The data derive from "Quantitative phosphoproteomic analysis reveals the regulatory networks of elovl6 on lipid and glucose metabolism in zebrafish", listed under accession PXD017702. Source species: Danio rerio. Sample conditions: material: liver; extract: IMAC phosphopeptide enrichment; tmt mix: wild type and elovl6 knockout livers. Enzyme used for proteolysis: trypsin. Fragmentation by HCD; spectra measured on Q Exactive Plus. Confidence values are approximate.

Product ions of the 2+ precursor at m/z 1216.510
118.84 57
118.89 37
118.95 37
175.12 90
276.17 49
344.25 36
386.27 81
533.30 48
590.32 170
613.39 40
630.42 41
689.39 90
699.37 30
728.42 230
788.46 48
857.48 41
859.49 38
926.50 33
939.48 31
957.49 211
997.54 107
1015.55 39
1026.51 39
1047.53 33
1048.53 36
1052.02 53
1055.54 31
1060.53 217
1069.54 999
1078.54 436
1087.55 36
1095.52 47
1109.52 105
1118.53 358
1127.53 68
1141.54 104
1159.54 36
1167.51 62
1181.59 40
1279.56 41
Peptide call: (+229.16)-RLNDNDS(+79.97)DAS(+79.97)S(+79.97)VVGGTVTR [high, 98%]
Modified residues: a TMT 6/10/11-plex tag on the N-terminus, phosphorylation on S7, phosphorylation on S10 and phosphorylation on S11
Monoisotopic mass: 2431.0022 Da
Intensity explained: 32%
Cleavages seen: 10 of 18
Labelled peaks: 175.12 is y1 | 276.17 is y2 | 533.30 is y5 | 590.32 is y6 | 689.39 is y7 | 788.46 is y8 | 386.27 is b1 | 613.39 is b3 | 728.42 is b4 | 957.49 is b6 | 857.48 is y9-98 | 1095.52 is y11-98 | 939.48 is b6-18 | 1026.51 is b7-98 | 1141.54 is b8-98 | 1167.51 is precursor-98^2